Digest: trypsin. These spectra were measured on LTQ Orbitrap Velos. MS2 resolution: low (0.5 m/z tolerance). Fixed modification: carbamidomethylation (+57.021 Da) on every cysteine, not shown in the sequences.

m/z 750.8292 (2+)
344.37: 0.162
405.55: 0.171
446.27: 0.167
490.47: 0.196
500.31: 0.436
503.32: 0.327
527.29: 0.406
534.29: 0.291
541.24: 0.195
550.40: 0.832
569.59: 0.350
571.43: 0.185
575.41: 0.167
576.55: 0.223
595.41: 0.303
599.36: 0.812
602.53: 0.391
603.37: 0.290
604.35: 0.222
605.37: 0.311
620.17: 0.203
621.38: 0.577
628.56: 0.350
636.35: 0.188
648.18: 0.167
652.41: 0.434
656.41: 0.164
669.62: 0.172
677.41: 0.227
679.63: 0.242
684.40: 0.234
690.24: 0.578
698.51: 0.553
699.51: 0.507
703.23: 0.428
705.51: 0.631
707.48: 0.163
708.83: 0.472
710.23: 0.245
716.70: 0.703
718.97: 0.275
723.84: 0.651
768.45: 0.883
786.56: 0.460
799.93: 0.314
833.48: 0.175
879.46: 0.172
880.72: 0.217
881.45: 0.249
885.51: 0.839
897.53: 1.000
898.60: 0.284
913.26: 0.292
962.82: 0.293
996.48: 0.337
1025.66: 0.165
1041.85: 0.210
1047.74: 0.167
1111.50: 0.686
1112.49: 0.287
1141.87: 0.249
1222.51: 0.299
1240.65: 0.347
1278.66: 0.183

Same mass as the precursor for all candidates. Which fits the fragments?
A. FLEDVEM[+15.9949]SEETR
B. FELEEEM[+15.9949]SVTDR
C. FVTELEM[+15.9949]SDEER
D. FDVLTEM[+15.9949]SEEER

(A)

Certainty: firm, 99%
Fragment annotation: 534.29 [y_4]; 621.38 [y_5]; 677.41 [y_11++]; 768.45 [y_6]; 879.46 [y_7-H2O]; 897.53 [y_7]; 898.60 [y_7 iso1]; 996.48 [y_8]; 1111.50 [y_9]; 1112.49 [y_9 iso1]; 1240.65 [y_10]